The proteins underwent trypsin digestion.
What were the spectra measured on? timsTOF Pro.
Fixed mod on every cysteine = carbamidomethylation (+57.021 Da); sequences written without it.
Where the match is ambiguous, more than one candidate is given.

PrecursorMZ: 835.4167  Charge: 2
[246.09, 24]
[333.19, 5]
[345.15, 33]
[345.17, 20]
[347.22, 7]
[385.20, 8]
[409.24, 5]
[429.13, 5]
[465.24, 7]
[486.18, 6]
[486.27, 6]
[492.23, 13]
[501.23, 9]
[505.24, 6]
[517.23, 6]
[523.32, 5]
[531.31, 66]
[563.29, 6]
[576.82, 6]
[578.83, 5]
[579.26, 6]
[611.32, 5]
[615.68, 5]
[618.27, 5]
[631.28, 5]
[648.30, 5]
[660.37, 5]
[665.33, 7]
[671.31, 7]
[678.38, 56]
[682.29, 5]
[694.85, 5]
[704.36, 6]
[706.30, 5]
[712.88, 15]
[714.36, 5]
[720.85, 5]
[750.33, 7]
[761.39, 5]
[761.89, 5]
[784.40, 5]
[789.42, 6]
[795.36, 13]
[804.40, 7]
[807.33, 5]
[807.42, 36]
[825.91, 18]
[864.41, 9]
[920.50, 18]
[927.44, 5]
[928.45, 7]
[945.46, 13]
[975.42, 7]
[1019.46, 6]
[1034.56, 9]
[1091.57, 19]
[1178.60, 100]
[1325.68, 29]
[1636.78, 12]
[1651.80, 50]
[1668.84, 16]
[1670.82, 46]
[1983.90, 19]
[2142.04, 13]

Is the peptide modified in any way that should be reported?
None.

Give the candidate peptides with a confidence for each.
MNVFSGNLEFPSISK, probability 0.99

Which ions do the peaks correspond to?
| m/z | ion |
|---|---|
| 347.22 | y3 |
| 531.31 | y5 |
| 678.38 | y6 |
| 807.42 | y7 |
| 920.50 | y8 |
| 1034.56 | y9 |
| 1091.57 | y10 |
| 1178.60 | y11 |
| 1325.68 | y12 |
| 712.88 | y13²⁺ |
| 246.09 | b2 |
| 345.15 | b3 |
| 492.23 | b4 |
| 579.26 | b5 |
| 750.33 | b7 |
| 660.37 | y6-H2O |
| 789.42 | y7-H2O |
| 704.36 | y13-NH3²⁺ |
| 761.39 | y14-NH3²⁺ |
| 618.27 | b6-H2O |
| 975.42 | b9-NH3 |

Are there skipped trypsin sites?
Zero missed sites.